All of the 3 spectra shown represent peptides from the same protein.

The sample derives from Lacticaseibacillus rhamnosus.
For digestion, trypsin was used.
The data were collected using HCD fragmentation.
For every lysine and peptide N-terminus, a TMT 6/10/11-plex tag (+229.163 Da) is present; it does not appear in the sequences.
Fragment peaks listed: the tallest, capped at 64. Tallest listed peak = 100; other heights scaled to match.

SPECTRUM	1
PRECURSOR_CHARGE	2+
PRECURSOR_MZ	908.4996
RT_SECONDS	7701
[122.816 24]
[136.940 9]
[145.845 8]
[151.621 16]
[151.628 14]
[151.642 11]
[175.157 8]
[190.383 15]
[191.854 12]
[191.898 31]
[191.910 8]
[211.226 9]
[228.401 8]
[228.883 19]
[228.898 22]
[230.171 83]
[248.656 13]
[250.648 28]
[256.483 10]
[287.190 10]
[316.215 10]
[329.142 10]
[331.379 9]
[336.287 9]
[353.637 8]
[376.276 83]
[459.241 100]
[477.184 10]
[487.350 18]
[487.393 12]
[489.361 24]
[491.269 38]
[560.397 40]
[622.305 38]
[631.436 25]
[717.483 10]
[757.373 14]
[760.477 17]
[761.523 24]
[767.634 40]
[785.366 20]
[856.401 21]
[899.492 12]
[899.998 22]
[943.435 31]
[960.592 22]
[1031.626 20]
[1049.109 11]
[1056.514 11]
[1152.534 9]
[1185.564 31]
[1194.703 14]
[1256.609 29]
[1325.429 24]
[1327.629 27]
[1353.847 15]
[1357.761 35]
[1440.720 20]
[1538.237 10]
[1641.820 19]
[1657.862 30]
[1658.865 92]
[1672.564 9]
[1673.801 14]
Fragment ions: tag ion = 230.171, b1 = 287.190, a2 = 316.215, y1 = 376.276, b3 = 459.241, y2 = 489.361, y3 = 560.397, b4 = 622.305, y4 = 631.436, a5 = 757.373, y5 = 760.477, b5 = 785.366, b6 = 856.401, parent-H2O 2+ = 899.492, parent-NH3 2+ = 899.998, b7 = 943.435, y7 = 960.592, y8 = 1031.626, b8 = 1056.514, b9 = 1185.564, y9 = 1194.703, b10 = 1256.609, b11 = 1327.629, y10 = 1357.761, b12 = 1440.720
What it could be:
  GGDYYASLEAALK (99%)

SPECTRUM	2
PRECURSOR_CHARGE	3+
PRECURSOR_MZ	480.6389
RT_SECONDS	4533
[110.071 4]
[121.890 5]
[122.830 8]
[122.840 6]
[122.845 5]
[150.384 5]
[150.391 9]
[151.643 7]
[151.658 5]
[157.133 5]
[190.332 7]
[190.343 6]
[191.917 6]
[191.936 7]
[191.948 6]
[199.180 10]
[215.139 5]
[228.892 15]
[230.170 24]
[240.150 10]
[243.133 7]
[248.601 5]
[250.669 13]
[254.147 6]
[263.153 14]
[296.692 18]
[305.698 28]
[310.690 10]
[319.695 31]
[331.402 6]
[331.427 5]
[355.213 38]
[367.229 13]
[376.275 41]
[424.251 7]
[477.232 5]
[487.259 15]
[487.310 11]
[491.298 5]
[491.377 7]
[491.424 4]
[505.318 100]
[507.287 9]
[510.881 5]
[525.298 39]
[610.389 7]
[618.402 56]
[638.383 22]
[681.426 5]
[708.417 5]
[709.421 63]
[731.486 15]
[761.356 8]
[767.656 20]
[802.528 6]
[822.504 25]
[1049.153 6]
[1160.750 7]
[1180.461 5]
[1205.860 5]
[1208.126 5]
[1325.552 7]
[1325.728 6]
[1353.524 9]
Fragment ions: immonium H = 110.071, internal TI = 215.139, tag ion = 230.170, internal IE = 243.133, b3-H2O 2+ = 254.147, b3 2+ = 263.153, b4-H2O 2+ = 310.690, b4 2+ = 319.695, b5 2+ = 355.213, b1 = 367.229, y1 = 376.275, b2 = 424.251, y2-H2O = 487.310, y2 = 505.318, b3-H2O = 507.287, b3 = 525.298, a4 = 610.389, y3 = 618.402, b4 = 638.383, a5 = 681.426, b5 = 709.421, y4 = 731.486, y5 = 802.528, b6 = 822.504
What it could be:
  HGTIALIEK (99%)

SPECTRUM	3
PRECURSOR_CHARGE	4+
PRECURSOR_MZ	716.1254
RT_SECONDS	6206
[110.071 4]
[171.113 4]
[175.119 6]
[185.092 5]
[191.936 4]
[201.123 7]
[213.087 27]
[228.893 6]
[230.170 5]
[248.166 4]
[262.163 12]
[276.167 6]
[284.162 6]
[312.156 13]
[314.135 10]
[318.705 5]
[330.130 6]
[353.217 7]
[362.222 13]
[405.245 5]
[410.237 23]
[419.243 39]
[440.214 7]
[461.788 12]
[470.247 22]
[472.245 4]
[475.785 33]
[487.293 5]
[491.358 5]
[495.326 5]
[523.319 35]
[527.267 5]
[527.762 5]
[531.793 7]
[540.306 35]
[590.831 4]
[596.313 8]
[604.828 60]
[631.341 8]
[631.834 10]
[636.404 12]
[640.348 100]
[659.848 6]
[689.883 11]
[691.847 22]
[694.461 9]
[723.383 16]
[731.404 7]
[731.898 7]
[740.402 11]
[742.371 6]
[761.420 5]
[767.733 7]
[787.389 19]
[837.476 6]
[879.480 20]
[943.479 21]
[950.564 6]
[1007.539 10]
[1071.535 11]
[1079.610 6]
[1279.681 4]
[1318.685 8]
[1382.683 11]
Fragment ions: immonium H = 110.071, internal AV = 171.113, y1 = 175.119, internal PD-CO = 185.092, internal IS = 201.123, internal PD = 213.087, tag ion = 230.170, b3 2+ = 262.163, y2 = 276.167, internal PDV = 312.156, internal TPD = 314.135, b4 2+ = 318.705, internal EEA = 330.130, b5-H2O 2+ = 353.217, b5 2+ = 362.222, b6-H2O 2+ = 410.237, b6 2+ = 419.243, internal PDVQ = 440.214, y4 = 470.247, y9 2+ = 472.245, b7 2+ = 475.785, a3 = 495.326, b3 = 523.319, y10-H2O 2+ = 527.267, y10-NH3 2+ = 527.762, b8-NH3 2+ = 531.793, b8 2+ = 540.306, b9-NH3 2+ = 596.313, b9 2+ = 604.828, b10-H2O 2+ = 631.341, b10-NH3 2+ = 631.834, b4 = 636.404, y6 = 640.348, y13-CH4SO 2+ = 659.848, b11 2+ = 689.883, y13 2+ = 691.847, b12-H2O 2+ = 731.404, b12-NH3 2+ = 731.898, b12 2+ = 740.402, y14 2+ = 742.371, y7 = 787.389, b6 = 837.476, y9-CH4SO = 879.480, y9 = 943.479, b7 = 950.564, y10-CH4SO = 1007.539, y10 = 1071.535, b8 = 1079.610, b10 = 1279.681, y13-CH4SO = 1318.685, y13 = 1382.683
What it could be:
  VGHISNLEEAVTPDVQGVM[Oxidation]GIGHTR (99%)

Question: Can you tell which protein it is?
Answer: Glutamine--fructose-6-phosphate aminotransferase [isomerizing] (glmS, A0AAP8J3B0).

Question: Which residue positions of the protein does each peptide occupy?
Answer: VGHISNLEEAVTPDVQGVMGIGHTR (49-73), GGDYYASLEAALK (472-484), HGTIALIEK (503-511).

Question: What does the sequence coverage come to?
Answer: The coverage comes to 47 of 603 residues, or 8%.